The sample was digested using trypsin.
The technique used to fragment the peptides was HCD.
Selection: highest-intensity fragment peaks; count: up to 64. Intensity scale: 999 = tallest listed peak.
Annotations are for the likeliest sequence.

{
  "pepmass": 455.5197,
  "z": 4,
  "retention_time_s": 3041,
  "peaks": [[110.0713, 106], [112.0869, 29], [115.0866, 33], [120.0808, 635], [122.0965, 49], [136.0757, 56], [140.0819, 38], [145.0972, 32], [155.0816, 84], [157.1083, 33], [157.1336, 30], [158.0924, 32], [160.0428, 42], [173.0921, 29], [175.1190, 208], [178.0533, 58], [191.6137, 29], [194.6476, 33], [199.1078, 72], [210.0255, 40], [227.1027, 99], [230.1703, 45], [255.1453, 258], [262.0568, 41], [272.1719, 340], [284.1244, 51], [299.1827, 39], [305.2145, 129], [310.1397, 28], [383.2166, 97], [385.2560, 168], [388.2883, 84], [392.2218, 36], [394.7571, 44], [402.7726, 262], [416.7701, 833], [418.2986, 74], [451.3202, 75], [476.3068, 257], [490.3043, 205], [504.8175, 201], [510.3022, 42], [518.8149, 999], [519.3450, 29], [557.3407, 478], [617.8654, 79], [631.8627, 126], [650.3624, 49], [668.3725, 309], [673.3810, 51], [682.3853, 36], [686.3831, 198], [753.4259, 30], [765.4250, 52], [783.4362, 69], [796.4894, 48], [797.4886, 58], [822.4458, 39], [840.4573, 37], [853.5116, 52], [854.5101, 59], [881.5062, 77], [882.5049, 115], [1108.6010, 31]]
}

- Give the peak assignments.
  imm(R-NH3) at 112.0869, imm(F) at 120.0808, internal AT-CO at 145.0972, internal GP at 155.0816, y1-H2O at 157.1083, y1-NH3 at 158.0924, internal AT at 173.0921, y1 at 175.1190, b4-H2O^2+ at 191.6137, internal PE-CO at 199.1078, internal PE at 227.1027, y2-NH3 at 255.1453, y2 at 272.1719, internal GPE at 284.1244, b3 at 299.1827, intact tag at 305.2145, y7-H2O^2+ at 383.2166, y3 at 385.2560, y7^2+ at 392.2218, b5^2+ at 416.7701, b6^2+ at 490.3043, b7-NH3^2+ at 510.3022, b7^2+ at 518.8149, y5 at 557.3407, b9^2+ at 631.8627, y6-H2O at 668.3725, b10-H2O^2+ at 673.3810, b10^2+ at 682.3853, y6 at 686.3831, y7-H2O at 765.4250, y7 at 783.4362, y8-H2O at 822.4458, y8 at 840.4573

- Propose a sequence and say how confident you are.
  * RAATK(tmtpro)FGPETAIPR (firm)

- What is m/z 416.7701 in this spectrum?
  For m/z 416.7701, the assignment is b5^2+: the first 5 residues (RAATK), charge 2+.

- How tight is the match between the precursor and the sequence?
  From the calculated m/z, 455.5182, an error of +3.3 ppm follows.